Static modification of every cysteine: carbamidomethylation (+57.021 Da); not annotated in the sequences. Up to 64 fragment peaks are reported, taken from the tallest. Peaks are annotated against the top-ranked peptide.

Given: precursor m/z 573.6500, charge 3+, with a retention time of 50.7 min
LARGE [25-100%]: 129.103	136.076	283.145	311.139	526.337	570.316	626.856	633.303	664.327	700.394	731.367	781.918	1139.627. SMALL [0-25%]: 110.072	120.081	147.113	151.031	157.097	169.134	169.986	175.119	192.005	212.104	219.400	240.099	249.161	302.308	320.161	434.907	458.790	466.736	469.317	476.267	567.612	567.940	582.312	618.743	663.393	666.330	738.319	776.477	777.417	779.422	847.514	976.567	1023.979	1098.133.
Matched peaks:
- immonium H, 110.072
- immonium F, 120.081
- a2, 129.103
- immonium Y, 136.076
- y1, 147.113
- b2, 157.097
- internal YF-CO, 283.145
- internal YF, 311.139
- b3, 320.161
- y4, 469.317
- y5, 526.337
- y10^2, 570.316
- y11^2, 626.856
- y6, 663.393
- y12^2, 700.394
- y7, 776.477
- y13^2, 781.918
- y8, 847.514
- y9, 976.567
- y10, 1139.627
Suggested sequence: GVYFLYEALHGPPKK (confidence 99%)
Chemical formula: C84H123N19O20; Calculated monoisotopic mass: 1717.9192 Da; Mass error: +5.2 ppm; Bonds covered: 11 of 14; Source protein: Adenylosuccinate synthetase isozyme 2 (ADSS2, P30520); Protein's organism: Homo sapiens; Order not shown by the fragments: G1-V2, P12-K14

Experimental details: Origin (species): Homo sapiens. Tandem mass spectra were obtained by HCD.